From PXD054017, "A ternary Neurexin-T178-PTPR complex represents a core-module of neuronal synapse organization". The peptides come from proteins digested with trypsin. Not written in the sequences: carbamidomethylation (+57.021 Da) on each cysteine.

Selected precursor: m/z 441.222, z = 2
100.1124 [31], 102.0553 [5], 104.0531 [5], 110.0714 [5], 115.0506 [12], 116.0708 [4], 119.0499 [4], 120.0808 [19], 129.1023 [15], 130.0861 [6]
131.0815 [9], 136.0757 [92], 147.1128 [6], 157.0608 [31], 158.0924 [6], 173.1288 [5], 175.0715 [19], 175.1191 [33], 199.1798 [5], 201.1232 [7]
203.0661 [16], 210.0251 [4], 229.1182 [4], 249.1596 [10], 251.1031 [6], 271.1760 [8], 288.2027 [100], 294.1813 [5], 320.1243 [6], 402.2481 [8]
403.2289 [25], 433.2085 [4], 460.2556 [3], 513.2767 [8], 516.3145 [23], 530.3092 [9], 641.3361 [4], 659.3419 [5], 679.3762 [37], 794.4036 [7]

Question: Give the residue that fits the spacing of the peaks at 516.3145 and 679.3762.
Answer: The gap equals 163.0617 and corresponds to tyrosine (Y), which has a residue mass of 163.0633.

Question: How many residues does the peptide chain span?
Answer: A total of 7 residues.

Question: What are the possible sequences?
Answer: SDYLDLR, 99%

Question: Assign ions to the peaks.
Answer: 136.08 imm(Y) | 158.09 y1-NH3 | 175.07 a2 | 175.12 y1 | 201.12 LD-CO internal | 203.07 b2 | 229.12 LD internal | 271.18 y2-NH3 | 288.20 y2 | 403.23 y3 | 516.31 y4 | 679.38 y5 | 794.40 y6